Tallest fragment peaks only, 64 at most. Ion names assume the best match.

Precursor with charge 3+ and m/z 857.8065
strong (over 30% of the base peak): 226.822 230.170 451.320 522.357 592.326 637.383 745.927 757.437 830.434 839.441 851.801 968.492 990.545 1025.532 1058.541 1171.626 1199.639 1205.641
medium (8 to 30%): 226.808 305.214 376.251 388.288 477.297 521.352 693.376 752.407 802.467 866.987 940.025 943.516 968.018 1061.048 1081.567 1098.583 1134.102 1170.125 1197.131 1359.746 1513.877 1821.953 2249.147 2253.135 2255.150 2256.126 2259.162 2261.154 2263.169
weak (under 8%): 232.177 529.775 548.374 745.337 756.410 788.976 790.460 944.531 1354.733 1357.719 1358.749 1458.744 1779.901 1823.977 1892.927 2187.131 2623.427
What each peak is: {"y1 +K(tmtpro)": 451.320, "y2 +A": 522.357, "y3 +D": 637.383, "y4 +D": 752.407, "y5 +S": 839.441, "y6 +E": 968.492, "y7 +I": 1081.567, "y8 +K(tmtpro)": 1513.877, "y8^2+": 757.437, "y11^2+ +HLD": 940.025, "y12^2+ +T": 990.545, "y14^2+ +TD": 1098.583, "b1 +(tmtpro)-A": 376.251, "b2 +T": 477.297, "b3 +D": 592.326, "b4 +T": 693.376, "b5 +H": 830.434, "b6 +L": 943.516, "b7 +D": 1058.541, "b7^2+": 529.775, "b8^2+ +K(tmtpro)": 745.927, "b9^2+ +I": 802.467, "b10^2+ +E": 866.987, "b12^2+ +SD": 968.018, "b13^2+ +D": 1025.532, "b14^2+ +A": 1061.048, "p-H2O^3+": 851.801, "internal-DK(tmtpro)IE": 790.460, "whole tag": 305.214}
Top candidate: (tmtpro)-ATDTHLDK(tmtpro)IESDDAK(tmtpro)
How sure: confident, 99%
Chemical formula: C92[13C]21H186N22[15N]6O38 | Theoretical neutral mass: 2570.4009 Da | Error: -1.3 ppm | Matched intensity: 61% | Bonds covered: 14 of 14 | Precursor neutral mass: 2570.398 Da | Residues whose order the peaks leave open: none

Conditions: The specimen is from Bdellovibrio bacteriovorus HD100. Sample conditions: strain: HD100 and K-12 MG1655; material: cell pellet; genotype: wild type; medium: Ca/HEPES buffer. Digestion: trypsin. The peptides were measured on Orbitrap Fusion Lumos.